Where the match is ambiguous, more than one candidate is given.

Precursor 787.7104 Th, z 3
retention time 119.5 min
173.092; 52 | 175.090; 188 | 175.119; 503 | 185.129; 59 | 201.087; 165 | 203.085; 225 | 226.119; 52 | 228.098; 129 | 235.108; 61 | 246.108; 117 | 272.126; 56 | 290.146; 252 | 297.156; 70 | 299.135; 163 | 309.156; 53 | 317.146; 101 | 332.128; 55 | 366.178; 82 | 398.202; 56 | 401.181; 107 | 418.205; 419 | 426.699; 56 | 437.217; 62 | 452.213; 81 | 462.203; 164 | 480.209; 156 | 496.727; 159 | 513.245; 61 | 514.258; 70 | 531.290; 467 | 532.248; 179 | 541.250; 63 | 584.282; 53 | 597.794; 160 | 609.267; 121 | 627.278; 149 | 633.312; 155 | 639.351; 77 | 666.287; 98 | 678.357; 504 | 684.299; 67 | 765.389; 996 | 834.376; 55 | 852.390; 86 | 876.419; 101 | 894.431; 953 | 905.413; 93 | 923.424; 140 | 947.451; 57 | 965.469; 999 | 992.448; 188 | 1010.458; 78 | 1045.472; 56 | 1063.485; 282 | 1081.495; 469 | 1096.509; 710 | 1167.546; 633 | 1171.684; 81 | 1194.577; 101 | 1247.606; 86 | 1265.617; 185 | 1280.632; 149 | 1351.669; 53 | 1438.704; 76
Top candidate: TGSAYFGPAASAIAMAESFLQDR
How sure: near certain
PTMs: none | Elemental formula: C104H157N27O34S | Calculated monoisotopic mass: 2360.1107 Da | Precursor mass error: -0.6 ppm | Bonds covered: 19 of 22 | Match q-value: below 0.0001 | From protein: Malate dehydrogenase (mdh, Q6ZZC6) | Location: 228-250
Assigned peaks:
| m/z | ion |
|---|---|
| 175.119 | y1+ |
| 290.146 | y2+ |
| 418.205 | y3+ |
| 531.290 | y4+ |
| 678.357 | y5+ |
| 765.389 | y6+ |
| 894.431 | y7+ |
| 965.469 | y8+ |
| 1096.509 | y9+ |
| 1167.546 | y10+ |
| 584.282 | y10++ |
| 1280.632 | y11+ |
| 1351.669 | y12+ |
| 1438.704 | y13+ |
| 246.108 | b3+ |
| 317.146 | b4+ |
| 480.209 | b5+ |
| 627.278 | b6+ |
| 684.299 | b7+ |
| 852.390 | b9+ |
| 923.424 | b10+ |
| 1010.458 | b11+ |
| 1081.495 | b12+ |
| 1194.577 | b13+ |
| 1265.617 | b14+ |
| 401.181 | y3-NH3+ |
| 514.258 | y4-NH3+ |
| 876.419 | y7-H2O+ |
| 947.451 | y8-H2O+ |
| 228.098 | b3-H2O+ |
| 299.135 | b4-H2O+ |
| 462.203 | b5-H2O+ |
| 609.267 | b6-H2O+ |
| 666.287 | b7-H2O+ |
| 834.376 | b9-H2O+ |
| 905.413 | b10-H2O+ |
| 992.448 | b11-H2O+ |
| 1063.485 | b12-H2O+ |
| 1247.606 | b14-H2O+ |
| 452.213 | a5+ |
| 173.092 | internal AE-CO |
| 175.090 | internal AM-CO |
| 185.129 | internal AI |
| 201.087 | internal AE |
| 203.085 | internal AM |
| 226.119 | internal GPA |
| 235.108 | internal AY |
| 297.156 | internal GPAA |
| 332.128 | internal MAE |
| 398.202 | internal PAASA |

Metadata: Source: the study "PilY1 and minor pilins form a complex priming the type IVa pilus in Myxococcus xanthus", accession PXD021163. The sample under study is from Myxococcus xanthus DK 1622. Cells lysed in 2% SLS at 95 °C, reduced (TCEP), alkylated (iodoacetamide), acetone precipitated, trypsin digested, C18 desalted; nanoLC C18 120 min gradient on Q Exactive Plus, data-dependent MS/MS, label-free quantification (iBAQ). Conditions of this sample: strain: DK1622 derivative. Digestion: trypsin.